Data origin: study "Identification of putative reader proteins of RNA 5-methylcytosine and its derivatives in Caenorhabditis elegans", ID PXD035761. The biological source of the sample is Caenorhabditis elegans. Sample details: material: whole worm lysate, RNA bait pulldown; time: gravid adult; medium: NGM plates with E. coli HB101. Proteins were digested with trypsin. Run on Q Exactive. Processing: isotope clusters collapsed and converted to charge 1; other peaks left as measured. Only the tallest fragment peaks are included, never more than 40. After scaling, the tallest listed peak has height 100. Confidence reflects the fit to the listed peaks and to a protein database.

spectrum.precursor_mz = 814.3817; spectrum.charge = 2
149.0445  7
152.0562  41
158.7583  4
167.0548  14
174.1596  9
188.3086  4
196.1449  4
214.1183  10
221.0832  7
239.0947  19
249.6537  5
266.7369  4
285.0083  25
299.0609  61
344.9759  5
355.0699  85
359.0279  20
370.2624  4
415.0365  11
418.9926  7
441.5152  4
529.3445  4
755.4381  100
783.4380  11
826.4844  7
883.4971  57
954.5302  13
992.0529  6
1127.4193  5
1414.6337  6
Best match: VNDDDDAGAPELLQR, 90%
Monoisotopic mass: 1626.7485 Da; Intensity explained: 35%; Backbone bonds with an ion: 6 of 14; Protein match: ABC transporter domain-containing protein (abcf-1, Q19554); Taxon: Caenorhabditis elegans
Matched peaks: 214.1183: b2, 529.3445: y4, 755.4381: y6, 826.4844: y7, 883.4971: y8, 954.5302: y9, 1414.6337: y13